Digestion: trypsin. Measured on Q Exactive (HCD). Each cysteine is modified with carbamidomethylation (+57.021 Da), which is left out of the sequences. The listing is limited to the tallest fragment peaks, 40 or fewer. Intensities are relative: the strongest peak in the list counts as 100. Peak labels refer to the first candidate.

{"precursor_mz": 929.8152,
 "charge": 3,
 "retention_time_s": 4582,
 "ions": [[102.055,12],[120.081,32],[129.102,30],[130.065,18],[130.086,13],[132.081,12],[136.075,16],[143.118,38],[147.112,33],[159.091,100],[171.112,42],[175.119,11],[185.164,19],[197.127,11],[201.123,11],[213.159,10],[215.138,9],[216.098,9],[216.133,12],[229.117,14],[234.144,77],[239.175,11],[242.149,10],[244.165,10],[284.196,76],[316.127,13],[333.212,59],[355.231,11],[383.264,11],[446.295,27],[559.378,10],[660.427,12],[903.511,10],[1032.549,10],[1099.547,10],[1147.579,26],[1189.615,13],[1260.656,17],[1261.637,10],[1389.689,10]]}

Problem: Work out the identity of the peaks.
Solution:
  147.112 y1+
  234.144 y2+
  333.212 y3+
  446.295 y4+
  559.378 y5+
  660.427 y6+
  903.511 y8+
  1032.549 y9+
  1147.579 y10+
  1260.656 y11+
  171.112 b2+
  284.196 b3+
  383.264 b4+
  129.102 y1-H2O+
  130.086 y1-NH3+
  216.133 y2-H2O+
  215.138 y4-NH3++
  143.118 a2+
  185.164 int. LV-CO
  201.123 int. VE-CO
  213.159 int. LV
  216.098 int. SGA
  229.117 int. VE
  316.127 int. WE
  102.055 imm(E)
  159.091 imm(W)

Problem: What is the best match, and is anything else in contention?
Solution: {"GILVASDSGAVELWELDENETLIVSK": "firm, 99%"}

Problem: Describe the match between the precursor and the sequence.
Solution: The calculated value is m/z 929.8148, and the resulting error is +0.4 ppm.

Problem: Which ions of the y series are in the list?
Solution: y1, y2, y3, y4, y5, y6, y8, y9, y10 and y11.

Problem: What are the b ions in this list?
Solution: b2, b3 and b4.

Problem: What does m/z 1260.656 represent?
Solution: The identity of the m/z 1260.656 peak is y11+: the last 11 residues (LDENETLIVSK), charge 1+.